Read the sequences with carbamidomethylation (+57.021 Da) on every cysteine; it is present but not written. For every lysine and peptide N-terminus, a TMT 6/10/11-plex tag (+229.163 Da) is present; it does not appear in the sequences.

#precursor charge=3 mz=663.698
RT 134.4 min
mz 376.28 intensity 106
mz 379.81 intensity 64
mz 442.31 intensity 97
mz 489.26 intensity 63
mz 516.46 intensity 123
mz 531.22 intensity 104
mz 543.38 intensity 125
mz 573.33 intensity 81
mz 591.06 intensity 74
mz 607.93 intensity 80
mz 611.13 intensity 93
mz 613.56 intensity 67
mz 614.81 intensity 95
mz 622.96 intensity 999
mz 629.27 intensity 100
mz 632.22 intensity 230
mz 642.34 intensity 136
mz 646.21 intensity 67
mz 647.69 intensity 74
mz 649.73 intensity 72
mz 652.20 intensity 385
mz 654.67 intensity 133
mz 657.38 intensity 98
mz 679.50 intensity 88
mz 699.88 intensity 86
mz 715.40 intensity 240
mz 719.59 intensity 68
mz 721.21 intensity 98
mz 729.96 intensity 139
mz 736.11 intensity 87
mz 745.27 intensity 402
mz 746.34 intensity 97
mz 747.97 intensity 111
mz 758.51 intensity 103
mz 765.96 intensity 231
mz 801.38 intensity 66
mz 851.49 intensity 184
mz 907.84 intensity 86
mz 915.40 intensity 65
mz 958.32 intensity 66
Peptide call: SVAGITSDANVLTNELR (prob. 90%)
Mods: only the fixed ones; Matched intensity: 49%; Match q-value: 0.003; From protein: Proteasome subunit alpha type-4 (PSMA4, P25789); Taxon: Homo sapiens; Order not fixed by the main ion series: S1-I5, S7-A9, N10-V11, N14-E15
Marked peaks: 379.81 is b6++; 516.46 is b9++; 531.22 is y4; 622.96 is b11++; 632.22 is y5; 657.38 is b5; 679.50 is b12++; 729.96 is b13++; 745.27 is y6; 746.34 is y6 isotope; 758.51 is b6; 851.49 is b15++; 907.84 is b16++; 958.32 is y8

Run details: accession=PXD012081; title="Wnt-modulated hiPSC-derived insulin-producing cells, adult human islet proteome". The sample was taken from Homo sapiens. Conditions of this sample: run type: fraction series; material: hiPSC-derived pancreatic endocrine cells and adult pancreatic islets (mixed in TMT pool); extract: basic pH reversed-phase peptide fraction. The proteins were cleaved with trypsin. Instrument used: Orbitrap Fusion. Fragmentation used: CID. Expect fragment mass errors of up to 0.5 m/z.